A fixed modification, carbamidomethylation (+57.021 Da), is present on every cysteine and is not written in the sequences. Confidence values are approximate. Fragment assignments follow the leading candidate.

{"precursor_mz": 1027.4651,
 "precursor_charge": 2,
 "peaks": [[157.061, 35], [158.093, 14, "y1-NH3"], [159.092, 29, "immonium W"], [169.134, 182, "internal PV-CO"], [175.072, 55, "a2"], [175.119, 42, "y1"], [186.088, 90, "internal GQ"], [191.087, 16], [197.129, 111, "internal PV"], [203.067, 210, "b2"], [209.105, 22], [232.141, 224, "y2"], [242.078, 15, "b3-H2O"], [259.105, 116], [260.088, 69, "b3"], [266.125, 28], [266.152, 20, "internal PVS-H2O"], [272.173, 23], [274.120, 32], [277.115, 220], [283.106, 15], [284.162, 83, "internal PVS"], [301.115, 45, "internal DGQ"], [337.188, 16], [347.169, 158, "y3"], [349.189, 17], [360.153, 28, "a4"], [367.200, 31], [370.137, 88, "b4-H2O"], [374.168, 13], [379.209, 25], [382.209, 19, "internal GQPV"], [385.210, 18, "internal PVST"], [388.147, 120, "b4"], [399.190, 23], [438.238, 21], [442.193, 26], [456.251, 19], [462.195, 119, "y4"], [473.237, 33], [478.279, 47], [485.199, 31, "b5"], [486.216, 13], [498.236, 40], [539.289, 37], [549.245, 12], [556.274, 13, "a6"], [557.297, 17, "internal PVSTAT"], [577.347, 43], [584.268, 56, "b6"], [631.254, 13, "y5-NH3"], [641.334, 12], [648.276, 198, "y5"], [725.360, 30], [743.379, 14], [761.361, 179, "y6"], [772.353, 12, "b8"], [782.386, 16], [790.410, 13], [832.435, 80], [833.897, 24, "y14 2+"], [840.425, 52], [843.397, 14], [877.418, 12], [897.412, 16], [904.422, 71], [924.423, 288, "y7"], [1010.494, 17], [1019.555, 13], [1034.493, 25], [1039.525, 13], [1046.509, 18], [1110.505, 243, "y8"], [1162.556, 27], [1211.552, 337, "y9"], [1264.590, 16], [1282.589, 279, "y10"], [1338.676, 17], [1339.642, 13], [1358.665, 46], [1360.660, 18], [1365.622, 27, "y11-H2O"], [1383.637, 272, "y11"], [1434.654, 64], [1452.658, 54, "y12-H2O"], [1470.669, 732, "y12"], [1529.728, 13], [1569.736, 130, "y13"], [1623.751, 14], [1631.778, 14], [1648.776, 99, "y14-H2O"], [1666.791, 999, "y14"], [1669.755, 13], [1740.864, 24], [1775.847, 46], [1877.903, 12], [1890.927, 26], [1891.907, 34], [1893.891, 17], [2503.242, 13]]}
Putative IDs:
#1 SDGQPVSTATWYLWDDGR [almost certain]
Modified residues: none | Formula: C91H128N24O31 | Error: -1.0 ppm | Matched intensity: 76% | Bonds covered: 16 of 17 | Taxon: Streptomyces rimosus | Residues the ladder does not order: S1-D2

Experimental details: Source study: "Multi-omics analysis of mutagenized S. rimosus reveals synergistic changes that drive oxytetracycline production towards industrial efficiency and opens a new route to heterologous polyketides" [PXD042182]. Sample species: Streptomyces rimosus subsp. rimosus. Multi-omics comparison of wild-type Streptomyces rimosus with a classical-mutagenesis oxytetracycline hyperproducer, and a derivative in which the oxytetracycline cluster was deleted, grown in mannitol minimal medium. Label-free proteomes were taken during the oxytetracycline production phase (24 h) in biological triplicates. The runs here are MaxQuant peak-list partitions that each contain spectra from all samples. Experimental condition: material: cells. Peptides were produced with trypsin as the protease. The mass spectrometer was Q Exactive HF. Where isotope peaks gave a fragment's charge, it was converted to its singly charged m/z.